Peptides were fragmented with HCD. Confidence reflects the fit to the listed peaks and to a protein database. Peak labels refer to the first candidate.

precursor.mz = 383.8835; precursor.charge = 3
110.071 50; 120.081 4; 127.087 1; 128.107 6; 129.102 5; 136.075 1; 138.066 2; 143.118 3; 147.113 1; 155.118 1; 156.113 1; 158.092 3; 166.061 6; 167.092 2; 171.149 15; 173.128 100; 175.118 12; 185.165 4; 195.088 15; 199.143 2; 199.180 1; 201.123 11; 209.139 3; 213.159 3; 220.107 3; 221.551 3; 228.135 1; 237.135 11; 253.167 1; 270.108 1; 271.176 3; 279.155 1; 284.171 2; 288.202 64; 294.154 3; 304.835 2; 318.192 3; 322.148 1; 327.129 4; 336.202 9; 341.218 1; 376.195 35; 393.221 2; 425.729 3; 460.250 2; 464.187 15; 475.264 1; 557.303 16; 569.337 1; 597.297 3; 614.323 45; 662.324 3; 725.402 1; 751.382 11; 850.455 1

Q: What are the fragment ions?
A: 175.118: y1 +R, 288.202: y2 +L, 460.250: y4 +GD, 557.303: y5 +P, 279.155: y5²⁺, 614.323: y6 +G, 751.382: y7 +H, 376.195: y7²⁺, 850.455: y8 +V, 425.729: y8²⁺, 475.264: y9²⁺ +V, 201.123: b2 +SL, 158.092: y1-NH3, 271.176: y2-NH3, 597.297: y6-NH3, 173.128: a2, 167.092: HG-CO internal, 171.149: VV-CO internal, 185.165: LV-CO internal, 195.088: HG internal, 199.143: VV internal, 209.139: VH-CO internal, 213.159: LV internal, 237.135: VH internal, 270.108: PGD internal, 294.154: VHG internal, 327.129: GPGD internal, 336.202: VVH internal, 393.221: VVHG internal, 110.071: imm. H

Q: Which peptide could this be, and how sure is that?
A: SLVVHGPGDLR (0.99)

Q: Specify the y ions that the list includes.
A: y1, y2, y4, y5, y6, y7, y8 and y9.

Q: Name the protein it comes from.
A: Sorbitol dehydrogenase (SORD, Q00796), residues 11 to 21.